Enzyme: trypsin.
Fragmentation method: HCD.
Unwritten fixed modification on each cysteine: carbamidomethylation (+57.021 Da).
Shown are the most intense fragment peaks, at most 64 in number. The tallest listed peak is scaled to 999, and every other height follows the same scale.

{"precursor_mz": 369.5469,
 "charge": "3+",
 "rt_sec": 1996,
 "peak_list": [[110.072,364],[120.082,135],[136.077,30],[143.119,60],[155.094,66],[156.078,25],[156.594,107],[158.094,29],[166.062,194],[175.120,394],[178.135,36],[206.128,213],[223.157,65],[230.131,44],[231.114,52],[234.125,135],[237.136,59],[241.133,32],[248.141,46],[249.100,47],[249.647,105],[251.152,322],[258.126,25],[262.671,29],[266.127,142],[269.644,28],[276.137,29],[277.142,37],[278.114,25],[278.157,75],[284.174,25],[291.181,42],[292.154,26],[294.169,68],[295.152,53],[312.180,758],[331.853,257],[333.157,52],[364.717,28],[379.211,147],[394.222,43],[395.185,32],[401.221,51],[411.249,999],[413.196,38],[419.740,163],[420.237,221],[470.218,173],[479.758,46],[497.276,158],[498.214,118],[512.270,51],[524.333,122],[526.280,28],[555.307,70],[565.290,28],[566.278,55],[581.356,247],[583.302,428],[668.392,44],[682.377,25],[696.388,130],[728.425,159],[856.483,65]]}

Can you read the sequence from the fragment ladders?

The precursor at m/z 369.5469, charge 3+, has a neutral mass of 1105.619 Da.

The y-ion series, read from the C-terminus, with a start of 19.018 (water plus a proton):
y1 175.120: +156.102 = R
y2 312.180: +137.060 = H
y3 411.249: +99.069 = V
y4 524.333: +113.084 = L/I
y5 581.356: +57.023 = G
y6 728.425: +147.069 = F
y7 856.483: +128.058 = Q
MH+ minus the last y ion: 250.14 = perhaps H + L/I (order unknown)

b series, N-terminal residue first, counted from a proton (1.007):
b2 251.152: +250.145 = perhaps H + L/I (order unknown)
b3 379.211: +128.059 = Q
b4 526.280: +147.069 = F
b5 583.302: +57.022 = G
b6 696.388: +113.086 = L/I
Last b ion to whole peptide (MH+, less water): 392.23 = an unassigned stretch

Together the steps give [250.145 Da]QFGLVHR, with each open stretch written as its mass. Leu and Ile weigh the same, so both are written L.

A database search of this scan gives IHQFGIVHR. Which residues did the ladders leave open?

IH weighs 250.143, for the gap of 250.145.
Peptide mass: 1105.614 Da (calculated).

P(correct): 0.99
Matched peaks: 110.072 H immonium; 120.082 F immonium; 156.594 y2++; 158.094 y1-NH3; 175.120 y1; 206.128 y3++; 223.157 a2; 237.136 internal VH; 248.141 internal QF-CO; 251.152 b2; 262.671 y4++; 266.127 internal HQ; 276.137 internal QF; 291.181 y5++; 292.154 b5++; 294.169 y2-H2O; 295.152 y2-NH3; 312.180 y2; 331.853 y8+++; 333.157 internal QFG; 364.717 y6++; 379.211 b3; 394.222 y3-NH3; 411.249 y3; 413.196 internal HQF; 420.237 y7-NH3++; 470.218 internal HQFG; 497.276 y8++; 524.333 y4; 526.280 b4; 555.307 a5; 565.290 b5-H2O; 566.278 b5-NH3; 581.356 y5; 583.302 b5; 668.392 a6; 696.388 b6; 728.425 y6; 856.483 y7